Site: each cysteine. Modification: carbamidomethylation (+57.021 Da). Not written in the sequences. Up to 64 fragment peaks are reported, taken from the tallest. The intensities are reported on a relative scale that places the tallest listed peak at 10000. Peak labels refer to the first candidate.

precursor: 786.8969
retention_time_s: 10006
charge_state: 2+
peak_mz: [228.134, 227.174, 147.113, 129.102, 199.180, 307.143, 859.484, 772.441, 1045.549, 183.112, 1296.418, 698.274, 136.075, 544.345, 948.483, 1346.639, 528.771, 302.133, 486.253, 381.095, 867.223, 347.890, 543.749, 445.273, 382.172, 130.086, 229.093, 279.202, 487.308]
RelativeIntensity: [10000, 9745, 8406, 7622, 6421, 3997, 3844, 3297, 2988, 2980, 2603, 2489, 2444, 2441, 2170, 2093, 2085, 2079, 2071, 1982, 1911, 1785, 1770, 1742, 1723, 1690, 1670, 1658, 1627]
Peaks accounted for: y1 (147.113); y4 (445.273); y5 (544.345); y8 (859.484); y10 (1045.549); b2 (228.134); y1-H2O (129.102); y1-NH3 (130.086); b4-NH3 (382.172)
Sequence: LNNGEDASEVVNAIK (very likely)
Formula: C65H109N19O26; Calculated monoisotopic mass: 1571.7791 Da; Share of listed intensity explained: 42%; Bonds covered: 6 of 14; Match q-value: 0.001; Protein match: Ran-GTPase activating protein 1 C-terminal domain-containing protein (TRIADDRAFT_56415, B3RY26); Protein positions: 31-45; Observed mass: 1571.779 Da; Residues whose order the peaks leave open: L1-N2, N3-E5, D6-A7, S8-V10, N12-I14

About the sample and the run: Sample from Trichoplax sp. H2. Recorded for this sample: material: whole animals. The enzyme used for digestion was trypsin. MS/MS on Q Exactive, fragmentation by HCD.